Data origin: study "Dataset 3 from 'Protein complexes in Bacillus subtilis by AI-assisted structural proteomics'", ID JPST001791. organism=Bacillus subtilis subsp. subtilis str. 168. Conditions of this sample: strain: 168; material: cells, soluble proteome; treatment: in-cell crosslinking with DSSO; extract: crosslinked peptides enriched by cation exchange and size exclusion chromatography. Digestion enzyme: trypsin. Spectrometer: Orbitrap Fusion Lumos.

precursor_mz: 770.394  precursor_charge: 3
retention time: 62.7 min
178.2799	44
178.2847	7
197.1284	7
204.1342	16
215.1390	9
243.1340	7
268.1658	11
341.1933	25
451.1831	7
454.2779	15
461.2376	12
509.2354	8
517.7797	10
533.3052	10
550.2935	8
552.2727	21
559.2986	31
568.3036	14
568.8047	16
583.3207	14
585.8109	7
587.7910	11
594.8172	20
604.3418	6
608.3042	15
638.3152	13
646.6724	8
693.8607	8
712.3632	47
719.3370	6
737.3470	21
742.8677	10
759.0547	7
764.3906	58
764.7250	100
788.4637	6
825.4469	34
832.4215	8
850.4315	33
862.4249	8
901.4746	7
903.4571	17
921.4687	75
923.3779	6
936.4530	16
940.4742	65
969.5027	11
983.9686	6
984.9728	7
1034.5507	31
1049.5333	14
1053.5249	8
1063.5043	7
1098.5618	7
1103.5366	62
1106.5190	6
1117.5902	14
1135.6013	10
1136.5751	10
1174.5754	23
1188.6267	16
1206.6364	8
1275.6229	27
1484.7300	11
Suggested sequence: ELEHVEIALTAYDIEELHGK
Conf.: 99%
Elemental formula: C103H161N25O35 | Calculated monoisotopic mass: 2308.1587 Da | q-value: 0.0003 | Source protein: Chromosome partition protein Smc (smc, P51834) | Taxon: Bacillus subtilis | Neutral mass: 2308.160 Da | Order not shown by the fragments: E1-L2, G19-K20
Peak annotations:
178.2799	44 "unknown"
178.2847	7 "unknown"
197.1284	7 "unknown"
204.1342	16 "y2"
215.1390	9 "a2"
243.1340	7 "b2"
268.1658	11 "unknown"
341.1933	25 "y3"
451.1831	7 "int TAYD"
454.2779	15 "y4"
461.2376	12 "b8^2+"
509.2354	8 "b4"
517.7797	10 "b9^2+"
533.3052	10 "unknown"
550.2935	8 "unknown"
552.2727	21 "y9^2+"
559.2986	31 "b10-H2O^2+"
568.3036	14 "b10^2+"
568.8047	16 "b10^2+ 13C"
583.3207	14 "y5"
585.8109	7 "unknown"
587.7910	11 "y10^2+"
594.8172	20 "b11-H2O^2+"
604.3418	6 "unknown"
608.3042	15 "b5"
638.3152	13 "y11^2+"
646.6724	8 "y17^3+"
693.8607	8 "unknown"
712.3632	47 "y6"
719.3370	6 "b6-H2O"
737.3470	21 "b6"
742.8677	10 "b13^2+"
759.0547	7 "unknown"
764.3906	58 "precursor-H2O^3+"
764.7250	100 "precursor-NH3^3+"
788.4637	6 "unknown"
825.4469	34 "y7"
832.4215	8 "b7-H2O"
850.4315	33 "b7"
862.4249	8 "unknown"
901.4746	7 "unknown"
903.4571	17 "b8-H2O"
921.4687	75 "b8"
923.3779	6 "unknown"
936.4530	16 "unknown"
940.4742	65 "y8"
969.5027	11 "y17^2+"
983.9686	6 "unknown"
984.9728	7 "unknown"
1034.5507	31 "b9"
1049.5333	14 "unknown"
1053.5249	8 "b18^2+"
1063.5043	7 "unknown"
1098.5618	7 "unknown"
1103.5366	62 "y9"
1106.5190	6 "unknown"
1117.5902	14 "b10-H2O"
1135.6013	10 "b10"
1136.5751	10 "unknown"
1174.5754	23 "y10"
1188.6267	16 "b11-H2O"
1206.6364	8 "b11"
1275.6229	27 "y11"
1484.7300	11 "b13"